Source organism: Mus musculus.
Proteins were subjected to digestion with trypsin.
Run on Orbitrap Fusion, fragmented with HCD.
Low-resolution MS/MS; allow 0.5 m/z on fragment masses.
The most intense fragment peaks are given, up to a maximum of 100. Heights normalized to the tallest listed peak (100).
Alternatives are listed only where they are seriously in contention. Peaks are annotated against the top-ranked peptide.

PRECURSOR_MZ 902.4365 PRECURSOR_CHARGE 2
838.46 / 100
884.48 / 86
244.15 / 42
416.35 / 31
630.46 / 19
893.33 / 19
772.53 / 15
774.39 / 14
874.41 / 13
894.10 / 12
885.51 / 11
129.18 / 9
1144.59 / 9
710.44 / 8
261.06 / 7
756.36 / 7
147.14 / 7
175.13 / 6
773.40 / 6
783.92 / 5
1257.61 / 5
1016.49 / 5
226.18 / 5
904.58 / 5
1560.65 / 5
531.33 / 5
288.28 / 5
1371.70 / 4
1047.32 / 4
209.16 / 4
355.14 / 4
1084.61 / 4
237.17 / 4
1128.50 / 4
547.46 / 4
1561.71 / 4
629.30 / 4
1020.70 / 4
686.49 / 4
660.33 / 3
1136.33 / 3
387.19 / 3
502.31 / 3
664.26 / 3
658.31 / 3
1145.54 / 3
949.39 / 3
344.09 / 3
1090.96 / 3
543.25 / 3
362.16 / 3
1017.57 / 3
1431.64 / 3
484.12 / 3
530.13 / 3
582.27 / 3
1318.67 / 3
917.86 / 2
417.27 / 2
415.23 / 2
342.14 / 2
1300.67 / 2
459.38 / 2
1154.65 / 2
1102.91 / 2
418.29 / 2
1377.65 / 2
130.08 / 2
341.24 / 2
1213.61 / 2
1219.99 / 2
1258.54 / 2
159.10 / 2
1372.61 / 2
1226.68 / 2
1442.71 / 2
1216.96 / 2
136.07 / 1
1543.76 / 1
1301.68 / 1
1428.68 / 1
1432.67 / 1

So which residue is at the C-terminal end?
Lysine (K).

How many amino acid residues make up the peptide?
Length: 16 residues.

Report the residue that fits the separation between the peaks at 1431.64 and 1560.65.
The step is 129.01; glutamate (E) has residue mass 129.04 and matches it.

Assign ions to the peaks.
y1-18 129.18
y1 147.14
y2-18 226.18
y2 244.15
b2 261.06
b3-18 344.09
y3-18 355.14
b3 362.16
b4-18 415.23
b5-17 530.13
y5 543.25
y11^2 629.30
y6 630.46
b6 660.33
y12^2 686.49
y14^2 772.53
y8-17 884.48
y8-17 M+1 885.51
parent-18^2 893.33
y9 1016.49
y9 M+1 1017.57
y10 1144.59
y10 M+1 1145.54
y11 1257.61
y11 M+1 1258.54
b12-18 1300.67
b12-18 M+1 1301.68
b12 1318.67
y12 1371.70
y12 M+1 1372.61
b13 1431.64
b13 M+1 1432.67
y13 1442.71
b14 1560.65
b14 M+1 1561.71

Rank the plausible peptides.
{"METANLQDDRSGLEPK": 0.90}

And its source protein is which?
PHD finger protein 3 (Phf3, B2RQG2), residues 447 to 462.

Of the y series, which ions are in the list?
y1, y2, y5, y6, y9, y10, y11, y12, y13 and y14.

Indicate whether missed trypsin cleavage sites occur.
1, after R10.

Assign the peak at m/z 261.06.
The ion b2 gives the peak at m/z 261.06; it corresponds to the first 2 residues (ME), charge 1+.